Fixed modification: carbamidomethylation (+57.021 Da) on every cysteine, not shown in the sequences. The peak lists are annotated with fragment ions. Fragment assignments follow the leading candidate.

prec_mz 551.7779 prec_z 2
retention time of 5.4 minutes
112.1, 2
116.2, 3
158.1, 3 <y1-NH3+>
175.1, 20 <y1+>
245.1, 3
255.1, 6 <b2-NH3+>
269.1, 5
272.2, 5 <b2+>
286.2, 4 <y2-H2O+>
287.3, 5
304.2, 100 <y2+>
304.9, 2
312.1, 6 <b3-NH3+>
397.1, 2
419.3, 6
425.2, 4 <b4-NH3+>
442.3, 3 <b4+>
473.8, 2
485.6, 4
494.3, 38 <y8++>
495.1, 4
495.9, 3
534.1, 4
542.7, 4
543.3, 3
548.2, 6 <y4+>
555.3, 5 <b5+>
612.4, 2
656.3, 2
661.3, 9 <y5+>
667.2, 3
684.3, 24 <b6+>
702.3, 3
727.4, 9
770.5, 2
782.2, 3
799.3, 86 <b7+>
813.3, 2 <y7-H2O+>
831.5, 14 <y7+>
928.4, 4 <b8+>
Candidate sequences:
1. DRGLLEDER	firm
Elemental formula: C44H75N15O18; Monoisotopic mass: 1101.5415 Da; Precursor error: -0.2 ppm; Explained intensity: 82%; Cleavages seen: 7 of 8; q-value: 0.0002; Order taken from the database: G3-L4

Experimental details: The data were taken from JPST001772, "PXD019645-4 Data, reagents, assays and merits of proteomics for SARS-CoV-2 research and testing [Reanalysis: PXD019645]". The proteins were cleaved with trypsin. The spectra were recorded on Orbitrap Fusion Lumos. The fragment scans are low resolution (about ±0.5 m/z).